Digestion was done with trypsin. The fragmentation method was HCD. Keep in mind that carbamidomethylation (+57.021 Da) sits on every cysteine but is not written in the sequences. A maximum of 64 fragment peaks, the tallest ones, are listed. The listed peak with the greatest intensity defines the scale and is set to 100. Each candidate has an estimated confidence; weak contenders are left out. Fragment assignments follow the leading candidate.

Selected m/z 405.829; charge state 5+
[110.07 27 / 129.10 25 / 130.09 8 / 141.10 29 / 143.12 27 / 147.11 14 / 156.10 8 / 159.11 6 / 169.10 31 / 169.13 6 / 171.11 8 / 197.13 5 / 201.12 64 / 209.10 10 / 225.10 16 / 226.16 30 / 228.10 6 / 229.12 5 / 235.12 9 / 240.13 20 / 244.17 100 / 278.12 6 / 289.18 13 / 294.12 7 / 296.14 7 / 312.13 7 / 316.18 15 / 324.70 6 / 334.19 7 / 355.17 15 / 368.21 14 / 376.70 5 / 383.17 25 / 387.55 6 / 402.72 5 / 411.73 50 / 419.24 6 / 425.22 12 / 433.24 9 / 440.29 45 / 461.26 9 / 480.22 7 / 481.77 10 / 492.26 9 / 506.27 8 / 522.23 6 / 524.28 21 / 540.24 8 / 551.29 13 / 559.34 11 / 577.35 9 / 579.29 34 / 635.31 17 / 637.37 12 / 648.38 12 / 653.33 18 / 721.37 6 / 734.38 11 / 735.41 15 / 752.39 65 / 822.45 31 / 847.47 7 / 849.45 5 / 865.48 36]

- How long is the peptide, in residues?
  Length: 20 residues.

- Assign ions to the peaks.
  147.11,y1
244.17,y2
440.29,y4
577.35,y5
289.18,y5++
648.38,y6
324.70,y6++
735.41,y7
368.21,y7++
822.45,y8
411.73,y8++
461.26,y9++
387.55,y12+++
637.37,y13++
229.12,b2
540.24,b5
653.33,b6
752.39,b7
376.70,b7++
865.48,b8
433.24,b8++
481.77,b9++
129.10,y1-H2O
130.09,y1-NH3
226.16,y2-H2O
402.72,y8-H2O++
522.23,b5-H2O
635.31,b6-H2O
734.38,b7-H2O
847.47,b8-H2O
201.12,a2
141.10,internal PA-CO
143.12,internal AV-CO
169.10,internal PA
169.13,internal PV-CO
171.11,internal AV
197.13,internal PV
209.10,internal AH
225.10,internal SH
235.12,internal HP
240.13,internal PAA
278.12,internal SAH-H2O
294.12,internal SHS-H2O
296.14,internal SAH
312.13,internal SHS
334.19,internal HPV
383.17,internal SSAH
425.22,internal ISHS
110.07,immonium H

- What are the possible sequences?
  DISHSIVLPAAVSSAHPVPK (99%)

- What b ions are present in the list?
  b2, b5, b6, b7, b8 and b9.

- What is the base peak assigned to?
  m/z 244.17 is assigned as y2, that is, the last 2 residues (PK), charge 1+.